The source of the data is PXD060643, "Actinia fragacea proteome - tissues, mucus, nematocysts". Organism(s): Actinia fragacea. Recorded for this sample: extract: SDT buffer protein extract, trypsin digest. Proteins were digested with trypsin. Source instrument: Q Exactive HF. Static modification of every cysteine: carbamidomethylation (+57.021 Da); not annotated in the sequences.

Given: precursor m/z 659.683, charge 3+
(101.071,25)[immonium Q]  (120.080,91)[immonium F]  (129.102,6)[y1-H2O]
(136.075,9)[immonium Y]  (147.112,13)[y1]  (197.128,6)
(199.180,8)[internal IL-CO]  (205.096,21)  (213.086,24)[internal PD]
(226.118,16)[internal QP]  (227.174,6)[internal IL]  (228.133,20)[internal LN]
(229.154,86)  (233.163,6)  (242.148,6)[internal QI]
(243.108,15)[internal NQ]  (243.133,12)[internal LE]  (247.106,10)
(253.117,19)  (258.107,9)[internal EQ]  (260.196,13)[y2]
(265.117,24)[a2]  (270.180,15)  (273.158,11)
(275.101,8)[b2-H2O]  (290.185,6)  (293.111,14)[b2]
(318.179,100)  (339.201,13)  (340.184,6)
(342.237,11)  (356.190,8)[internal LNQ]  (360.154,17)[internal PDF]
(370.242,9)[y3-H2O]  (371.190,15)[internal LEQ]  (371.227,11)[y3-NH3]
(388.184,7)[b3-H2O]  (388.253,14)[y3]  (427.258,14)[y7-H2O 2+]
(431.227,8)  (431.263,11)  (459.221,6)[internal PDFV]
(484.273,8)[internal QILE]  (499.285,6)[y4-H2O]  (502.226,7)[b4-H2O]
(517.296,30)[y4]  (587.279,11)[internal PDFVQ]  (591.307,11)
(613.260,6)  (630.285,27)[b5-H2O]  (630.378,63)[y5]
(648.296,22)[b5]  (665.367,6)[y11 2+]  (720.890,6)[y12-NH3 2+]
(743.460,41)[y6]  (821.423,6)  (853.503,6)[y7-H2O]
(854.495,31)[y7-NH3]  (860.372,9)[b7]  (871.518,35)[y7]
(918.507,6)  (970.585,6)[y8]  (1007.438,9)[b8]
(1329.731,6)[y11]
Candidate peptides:
  EYLNQPDFVQILEQLK: 99%
Neutral mass: 1976.027 Da